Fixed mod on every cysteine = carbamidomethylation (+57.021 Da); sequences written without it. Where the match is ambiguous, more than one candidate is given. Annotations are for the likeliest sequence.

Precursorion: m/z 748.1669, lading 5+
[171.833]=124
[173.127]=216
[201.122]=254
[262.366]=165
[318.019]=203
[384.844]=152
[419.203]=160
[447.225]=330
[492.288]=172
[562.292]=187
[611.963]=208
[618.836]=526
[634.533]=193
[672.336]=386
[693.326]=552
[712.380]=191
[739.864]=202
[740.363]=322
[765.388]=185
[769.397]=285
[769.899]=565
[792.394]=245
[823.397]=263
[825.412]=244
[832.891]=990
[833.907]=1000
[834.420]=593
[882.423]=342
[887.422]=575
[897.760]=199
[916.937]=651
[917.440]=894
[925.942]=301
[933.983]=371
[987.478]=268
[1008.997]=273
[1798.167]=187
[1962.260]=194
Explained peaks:
672.336 → y12^2+
765.388 → y14^2+ +SV
887.422 → y16^2+ +ED
987.478 → y18^2+ +SI
693.326 → b7
792.394 → b8 +V
447.225 → b9^2+ +T
739.864 → b15^2+
832.891 → b17^2+ +AD
882.423 → b18^2+ +V
925.942 → b19^2+ +S
916.937 → b19-H2O^2+
173.127 → internal VT-CO
201.122 → internal VT
740.363 → b15^2+ isotope
917.440 → b19-H2O^2+ isotope
Proposed peptide: HVGDLGNVTADKDGVADVSIEDSVISLSGDH[Oxidation]CIIGR
Reliability: outside chance, 35%

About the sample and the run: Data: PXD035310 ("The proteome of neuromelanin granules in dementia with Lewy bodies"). Origin (species): Homo sapiens. The proteins underwent trypsin digestion. The peptide ions were fragmented by HCD; the mass spectrometer was Orbitrap Fusion Lumos.